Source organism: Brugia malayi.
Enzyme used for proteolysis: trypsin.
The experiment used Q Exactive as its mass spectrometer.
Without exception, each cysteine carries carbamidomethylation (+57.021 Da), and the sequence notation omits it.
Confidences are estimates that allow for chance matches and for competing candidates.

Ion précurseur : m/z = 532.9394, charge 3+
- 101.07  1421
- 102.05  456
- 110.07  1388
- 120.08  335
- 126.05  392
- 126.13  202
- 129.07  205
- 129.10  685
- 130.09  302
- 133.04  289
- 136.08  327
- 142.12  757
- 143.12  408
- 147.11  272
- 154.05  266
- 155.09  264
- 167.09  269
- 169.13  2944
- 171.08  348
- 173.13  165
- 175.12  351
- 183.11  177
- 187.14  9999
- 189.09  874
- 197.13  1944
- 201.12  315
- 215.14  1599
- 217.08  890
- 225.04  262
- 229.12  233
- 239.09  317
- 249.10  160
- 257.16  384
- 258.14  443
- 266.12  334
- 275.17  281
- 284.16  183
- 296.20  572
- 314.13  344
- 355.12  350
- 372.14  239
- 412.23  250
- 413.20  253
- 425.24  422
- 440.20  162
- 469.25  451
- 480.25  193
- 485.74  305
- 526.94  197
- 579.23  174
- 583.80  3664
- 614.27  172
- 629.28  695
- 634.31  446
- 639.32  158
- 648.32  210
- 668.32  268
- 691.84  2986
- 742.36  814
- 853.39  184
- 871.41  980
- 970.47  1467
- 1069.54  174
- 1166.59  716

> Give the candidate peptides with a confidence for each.
TISEPVVELCGHQK - 99%

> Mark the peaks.
147.11  y1
275.17  y2
412.23  y3
469.25  y4
629.28  y5
742.36  y6
871.41  y7
970.47  y8
485.74  y8++
1069.54  y9
1166.59  y10
583.80  y10++
648.32  y11++
691.84  y12++
215.14  b2
129.10  y1-H2O
130.09  y1-NH3
257.16  y2-H2O
258.14  y2-NH3
853.39  y7-H2O
639.32  y11-H2O++
197.13  b2-H2O
284.16  b3-H2O
413.20  b4-H2O
187.14  a2
526.94  p-H2O+++
173.13  int. IS-CO
183.11  int. IS-H2O
189.09  int. SE-CO
201.12  int. IS
217.08  int. SE
229.12  int. VE
266.12  int. HQ
296.20  int. PVV
314.13  int. SEP
355.12  int. CGH
425.24  int. EPVV
101.07  Imm-Q
102.05  Imm-E
110.07  Imm-H
133.04  Imm-C(cam)

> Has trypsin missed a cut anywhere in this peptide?
None were missed.